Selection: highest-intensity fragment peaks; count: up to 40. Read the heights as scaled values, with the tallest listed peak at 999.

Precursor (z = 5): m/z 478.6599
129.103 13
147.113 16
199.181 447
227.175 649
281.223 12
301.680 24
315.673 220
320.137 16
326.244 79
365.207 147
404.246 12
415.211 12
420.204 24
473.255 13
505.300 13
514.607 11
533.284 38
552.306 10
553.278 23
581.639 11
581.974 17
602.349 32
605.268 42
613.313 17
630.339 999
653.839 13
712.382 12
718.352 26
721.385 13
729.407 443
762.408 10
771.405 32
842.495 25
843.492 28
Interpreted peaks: 147.113: y1 +K, 404.246: y4 +ASV, 505.300: y5 +T, 602.349: y6 +P, 301.680: y6++, 771.405: y14++, 514.607: y14+++, 552.306: y15+++ +I, 129.103: y1-H2O, 712.382: y13-NH3++, 762.408: y14-H2O++, 320.137: b3-NH3, 605.268: b6-NH3, 718.352: b7-NH3, 721.385: b13-NH3++
Possible peptides:
1) QAHIGDIITCHIRESIPTASVK, 90%
Elemental formula: C103H173N31O32S
Intensity explained: 8%
Bonds covered: 6 of 21
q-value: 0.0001
Protein: Large ribosomal subunit protein uL14 (rplN, B2UMS9)
Stretches of unproven order: Q1-I7, T9-I16, A19-V21
Probable co-eluting peptide: LIVPLNMR (2+, m/z 478.29): 227.175: b2, 326.244: b3, 420.204: y3, 533.284: y4, 630.339: y5, 729.407: y6, 842.495: y7

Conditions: This one is from Akkermansia muciniphila ATCC BAA-835. Sample conditions: strain: MucT (ATCC BAA-835); material: cells; medium: basal medium; treatment: vehicle control; time: 12 h. Protein cleavage by trypsin. Instrument: Orbitrap Exploris 480, HCD.